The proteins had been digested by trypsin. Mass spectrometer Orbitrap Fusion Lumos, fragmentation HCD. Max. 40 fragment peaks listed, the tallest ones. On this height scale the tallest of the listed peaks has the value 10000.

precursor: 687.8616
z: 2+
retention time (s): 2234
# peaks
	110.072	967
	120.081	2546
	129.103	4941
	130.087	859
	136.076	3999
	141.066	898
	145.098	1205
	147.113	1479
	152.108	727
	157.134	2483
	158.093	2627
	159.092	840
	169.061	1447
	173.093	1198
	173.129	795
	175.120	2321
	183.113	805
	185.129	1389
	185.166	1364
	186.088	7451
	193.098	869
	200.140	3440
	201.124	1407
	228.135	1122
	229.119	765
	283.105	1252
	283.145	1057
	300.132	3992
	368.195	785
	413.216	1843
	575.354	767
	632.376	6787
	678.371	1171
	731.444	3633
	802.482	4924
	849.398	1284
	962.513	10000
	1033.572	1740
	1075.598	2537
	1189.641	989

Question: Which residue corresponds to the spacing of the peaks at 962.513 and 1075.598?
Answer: The distance between the peaks is 113.085, which fits the residue mass of leucine or isoleucine (L/I), 113.084.

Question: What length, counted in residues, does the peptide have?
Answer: 13 residues.

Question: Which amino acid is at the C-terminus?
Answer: The residue is arginine (R).

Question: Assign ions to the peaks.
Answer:
m/z 175.12: y1
m/z 575.35: y5
m/z 632.38: y6
m/z 731.44: y7
m/z 802.48: y8
m/z 962.51: y9
m/z 1075.60: y10
m/z 1189.64: y11
m/z 186.09: b2
m/z 300.13: b3
m/z 413.22: b4
m/z 169.06: b2-NH3
m/z 283.11: b3-NH3
m/z 158.09: a2
m/z 200.14: int(NI-CO)
m/z 228.14: int(NI)

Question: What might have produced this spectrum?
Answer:
- NANIC[+57.0215]AVGTSVLR 99%

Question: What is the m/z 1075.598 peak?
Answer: Ion y10 is the peak at m/z 1075.598: the last 10 residues (ICAVGTSVLR), charge 1+.

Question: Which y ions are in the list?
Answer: y1, y5, y6, y7, y8, y9, y10 and y11.

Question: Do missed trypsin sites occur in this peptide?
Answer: Zero.

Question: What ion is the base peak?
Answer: The peak at m/z 962.513 comes from y9, that is, the last 9 residues (CAVGTSVLR), charge 1+.